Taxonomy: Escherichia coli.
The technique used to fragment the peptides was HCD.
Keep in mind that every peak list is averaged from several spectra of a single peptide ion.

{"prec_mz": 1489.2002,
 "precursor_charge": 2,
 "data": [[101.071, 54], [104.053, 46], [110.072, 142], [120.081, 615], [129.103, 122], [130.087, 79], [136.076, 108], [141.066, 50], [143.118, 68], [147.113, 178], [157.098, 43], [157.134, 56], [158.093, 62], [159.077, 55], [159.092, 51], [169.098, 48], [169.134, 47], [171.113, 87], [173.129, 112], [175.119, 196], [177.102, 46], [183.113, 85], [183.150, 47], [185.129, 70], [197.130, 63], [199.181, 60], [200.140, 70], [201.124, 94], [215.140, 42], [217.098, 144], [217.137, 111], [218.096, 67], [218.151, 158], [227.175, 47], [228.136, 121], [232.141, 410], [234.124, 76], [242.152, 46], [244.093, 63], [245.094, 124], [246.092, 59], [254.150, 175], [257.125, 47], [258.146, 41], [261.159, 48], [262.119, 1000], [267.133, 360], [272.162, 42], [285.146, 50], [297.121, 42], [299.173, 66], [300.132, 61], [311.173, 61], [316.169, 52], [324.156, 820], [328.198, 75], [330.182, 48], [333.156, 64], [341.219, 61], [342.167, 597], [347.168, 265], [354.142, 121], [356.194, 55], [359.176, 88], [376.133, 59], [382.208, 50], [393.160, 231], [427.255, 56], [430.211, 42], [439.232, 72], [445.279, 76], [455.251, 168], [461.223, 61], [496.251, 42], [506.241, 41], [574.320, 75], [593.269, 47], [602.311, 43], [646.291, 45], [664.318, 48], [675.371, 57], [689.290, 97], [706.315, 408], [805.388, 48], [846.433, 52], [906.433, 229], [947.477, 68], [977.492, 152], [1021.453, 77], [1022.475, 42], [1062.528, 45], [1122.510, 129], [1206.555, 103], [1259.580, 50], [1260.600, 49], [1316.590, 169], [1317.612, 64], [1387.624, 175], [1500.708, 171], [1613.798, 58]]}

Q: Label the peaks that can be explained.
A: 175.12: y1 +R | 232.14: y2 +G | 347.17: y3 +D | 706.32: y6 +PFD | 805.39: y7 +V | 906.43: y8 +T | 1021.45: y9 +D | 1122.51: y10 +T | 1259.58: y11 +H | 1316.59: y12 +G | 1387.62: y13 +A | 1500.71: y14 +L | 1613.80: y15 +L | 262.12: b2 +FN | 393.16: b3 +M | 506.24: b4 +L | 664.32: b6 +AS | 158.09: y1-NH3 | 689.29: y6-NH3 | 947.48: y19-H2O++ | 245.09: b2-NH3 | 376.13: b3-NH3 | 234.12: a2 | 141.07: internal-AS-H2O | 143.12: internal-GL-CO | 157.13: internal-LA-CO | 159.08: internal-AS | 169.13: internal-VP-CO | 171.11: internal-GL | 173.13: internal-TV-CO | 183.11: internal-TV-H2O | 185.13: internal-LA | 197.13: internal-VP | 199.18: internal-LL-CO | 201.12: internal-TV | 218.10: internal-NM-CO | 227.18: internal-LL | 228.14: internal-GGL | 242.15: internal-LAG | 246.09: internal-NM | 254.15: internal-LAS-H2O | 257.13: internal-QGA | 272.16: internal-LAS | 299.17: internal-AGGL | 316.17: internal-MLA | 341.22: internal-GGLL | 354.14: internal-HTD | 359.18: internal-NML | 430.21: internal-NMLA | 101.07: immonium Q | 104.05: immonium M | 110.07: immonium H | 120.08: immonium F | 1260.60: y11 M+1 | 1317.61: y12 M+1

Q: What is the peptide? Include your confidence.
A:
1. FNMLASC[Carbamidomethyl]GQGAGGLLLAGHTDTVPFDDGR (99%)